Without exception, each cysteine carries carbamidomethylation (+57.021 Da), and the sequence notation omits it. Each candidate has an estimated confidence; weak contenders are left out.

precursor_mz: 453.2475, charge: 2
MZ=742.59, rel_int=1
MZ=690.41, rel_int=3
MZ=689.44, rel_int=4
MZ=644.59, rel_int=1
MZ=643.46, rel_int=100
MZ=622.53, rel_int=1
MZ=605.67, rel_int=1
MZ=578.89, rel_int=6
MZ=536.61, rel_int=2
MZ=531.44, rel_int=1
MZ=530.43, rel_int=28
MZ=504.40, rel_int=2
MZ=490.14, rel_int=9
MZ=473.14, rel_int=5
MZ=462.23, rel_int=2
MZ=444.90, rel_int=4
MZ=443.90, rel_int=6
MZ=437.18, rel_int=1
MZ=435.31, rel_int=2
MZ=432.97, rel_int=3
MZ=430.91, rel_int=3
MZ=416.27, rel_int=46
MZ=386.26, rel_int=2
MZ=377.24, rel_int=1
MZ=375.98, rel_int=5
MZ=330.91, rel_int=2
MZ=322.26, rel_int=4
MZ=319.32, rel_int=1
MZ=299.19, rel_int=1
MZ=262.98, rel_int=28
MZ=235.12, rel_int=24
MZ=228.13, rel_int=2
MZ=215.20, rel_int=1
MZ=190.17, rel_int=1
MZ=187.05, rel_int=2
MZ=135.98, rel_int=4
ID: YVLNPSGR
ID confidence: confident
Next best: none
Modifications: none
Calculated mass: 904.4767 Da
Matched intensity: 79%
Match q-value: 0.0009
Measured neutral mass: 904.480 Da
Order taken from the database: Y1-V2, P5-R8
Peak assignments:
643.46,y(6)
416.27,y(4)
530.43,y(5)
262.98,b(2)
235.12,a(2)
490.14,b(4)
473.14,b(4)-NH3
322.26,y(6)^2
644.59,y(6)+i
531.44,y(5)+i

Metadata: Cells harvested by centrifugation; 100 µg total protein digested per sample; peptides separated into eight fractions, each analysed by LC-MS/MS on LTQ Orbitrap Elite. Sample details: organism: Thraustochytrium sp; strain: ATCC 26185; material: cells; treatment: NaCl 0 g/L. Cleavage enzyme: trypsin. Fragment ions were generated by CID. Fragments were measured at unit resolution, so match them within 0.5 m/z.